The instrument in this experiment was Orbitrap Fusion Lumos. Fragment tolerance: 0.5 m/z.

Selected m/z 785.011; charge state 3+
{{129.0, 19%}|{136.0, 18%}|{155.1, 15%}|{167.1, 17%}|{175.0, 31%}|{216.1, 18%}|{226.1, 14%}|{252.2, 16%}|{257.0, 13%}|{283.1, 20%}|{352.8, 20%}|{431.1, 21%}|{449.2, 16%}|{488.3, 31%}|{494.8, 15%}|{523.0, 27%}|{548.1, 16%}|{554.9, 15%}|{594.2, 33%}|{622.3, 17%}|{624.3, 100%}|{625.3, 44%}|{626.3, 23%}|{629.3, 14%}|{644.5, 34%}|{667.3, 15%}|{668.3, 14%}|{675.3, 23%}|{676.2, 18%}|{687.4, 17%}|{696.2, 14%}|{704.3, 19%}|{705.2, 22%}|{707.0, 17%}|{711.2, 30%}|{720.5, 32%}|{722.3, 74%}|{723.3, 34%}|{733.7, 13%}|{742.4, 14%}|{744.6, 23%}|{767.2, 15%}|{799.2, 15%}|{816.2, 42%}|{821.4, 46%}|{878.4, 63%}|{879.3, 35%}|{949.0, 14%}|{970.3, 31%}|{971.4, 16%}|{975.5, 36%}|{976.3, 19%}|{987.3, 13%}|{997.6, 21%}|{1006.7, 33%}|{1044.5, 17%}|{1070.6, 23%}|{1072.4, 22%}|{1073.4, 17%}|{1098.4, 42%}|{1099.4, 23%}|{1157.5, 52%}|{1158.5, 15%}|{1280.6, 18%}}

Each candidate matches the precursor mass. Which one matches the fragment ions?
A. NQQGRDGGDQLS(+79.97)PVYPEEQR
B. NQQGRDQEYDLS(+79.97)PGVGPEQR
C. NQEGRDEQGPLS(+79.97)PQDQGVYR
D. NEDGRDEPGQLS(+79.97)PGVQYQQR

Choice D (NEDGRDEPGQLS(+79.97)PGVQYQQR). b and y ion matches: 5 for A, 3 for B, 4 for C and 16 for D.

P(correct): 99%
Annotated peaks: 136.0 -> imm Y | 175.0 -> y1 | 216.1 -> a2 or y3^2+ | 226.1 -> b2-18 | 431.1 -> y3 | 488.3 -> y8^2+ | 594.2 -> y4 | 704.3 -> y5-18 or y18^3+ | 720.5 -> y13-98^2+ or y12^2+ | 722.3 -> y5 | 723.3 -> y5 M+1 | 767.2 -> b14^2+ or b15-98^2+ | 799.2 -> b7-17 | 816.2 -> b7 or b15^2+ | 821.4 -> y6 | 878.4 -> y7 | 879.3 -> y7 M+1 | 949.0 -> y17-98^2+ | 970.3 -> b9 | 971.4 -> b9 M+1 | 975.5 -> y8 | 976.3 -> y8 M+1 | 1044.5 -> y9-98 | 1098.4 -> b10 | 1099.4 -> b10 M+1 | 1157.5 -> y10-98 | 1158.5 -> y10-98 M+1